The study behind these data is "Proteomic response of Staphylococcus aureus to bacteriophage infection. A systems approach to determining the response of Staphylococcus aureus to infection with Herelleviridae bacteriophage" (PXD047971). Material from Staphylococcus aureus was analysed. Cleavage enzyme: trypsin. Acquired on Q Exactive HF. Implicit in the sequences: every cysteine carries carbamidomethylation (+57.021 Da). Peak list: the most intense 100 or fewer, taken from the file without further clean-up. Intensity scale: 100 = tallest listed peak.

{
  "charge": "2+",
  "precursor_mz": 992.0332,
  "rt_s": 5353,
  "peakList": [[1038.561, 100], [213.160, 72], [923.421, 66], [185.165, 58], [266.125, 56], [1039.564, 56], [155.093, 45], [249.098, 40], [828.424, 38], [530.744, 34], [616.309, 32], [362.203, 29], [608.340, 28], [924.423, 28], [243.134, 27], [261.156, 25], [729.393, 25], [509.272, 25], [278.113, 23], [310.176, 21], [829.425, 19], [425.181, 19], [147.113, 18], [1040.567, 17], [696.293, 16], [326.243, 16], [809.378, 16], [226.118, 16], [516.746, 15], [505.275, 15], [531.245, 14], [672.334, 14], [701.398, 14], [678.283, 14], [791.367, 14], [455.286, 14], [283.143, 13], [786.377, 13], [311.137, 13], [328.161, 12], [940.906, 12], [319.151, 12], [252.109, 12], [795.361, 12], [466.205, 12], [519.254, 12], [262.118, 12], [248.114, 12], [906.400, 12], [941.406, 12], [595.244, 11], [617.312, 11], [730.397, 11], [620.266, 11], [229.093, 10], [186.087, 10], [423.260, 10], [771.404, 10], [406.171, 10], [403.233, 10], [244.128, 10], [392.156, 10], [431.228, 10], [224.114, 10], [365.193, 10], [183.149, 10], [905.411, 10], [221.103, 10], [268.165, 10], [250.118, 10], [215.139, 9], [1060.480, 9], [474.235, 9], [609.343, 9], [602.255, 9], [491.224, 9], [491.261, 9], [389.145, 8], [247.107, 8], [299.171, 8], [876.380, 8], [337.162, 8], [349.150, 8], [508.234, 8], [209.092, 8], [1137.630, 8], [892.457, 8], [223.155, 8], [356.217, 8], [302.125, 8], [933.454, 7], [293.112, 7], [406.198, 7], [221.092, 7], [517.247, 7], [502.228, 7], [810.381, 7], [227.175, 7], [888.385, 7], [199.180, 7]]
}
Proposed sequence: VIIEYNNVPIGYGQIYK
Certainty: very strong
Competing matches: none
Modifications: none
Chemical formula: C94H143N21O26
Monoisotopic mass: 1982.0513 Da
Precursor mass error: +0.3 ppm
Intensity explained: 39%
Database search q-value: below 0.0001
Peaks accounted for: 1038.561 y9; 213.160 b2; 185.165 a2; 1039.564 y9 iso1; 828.424 y7; 616.309 internal PIGYGQ; 608.340 y5; 278.113 internal GYG; 310.176 y2; 829.425 y7 iso1; 147.113 y1; 1040.567 y9 iso2; 326.243 b3; 455.286 b4; 328.161 internal NNV; 617.312 internal PIGYGQ iso1; 423.260 y3; 771.404 y6; 406.171 internal GYGQ; 392.156 internal YNN; 431.228 internal PIGY; 268.165 internal PIG; 609.343 y5 iso1; 491.224 internal YNNV; 299.171 internal GQI; 349.150 internal YGQ; 1137.630 y10; 356.217 internal IIE; 406.198 internal IEY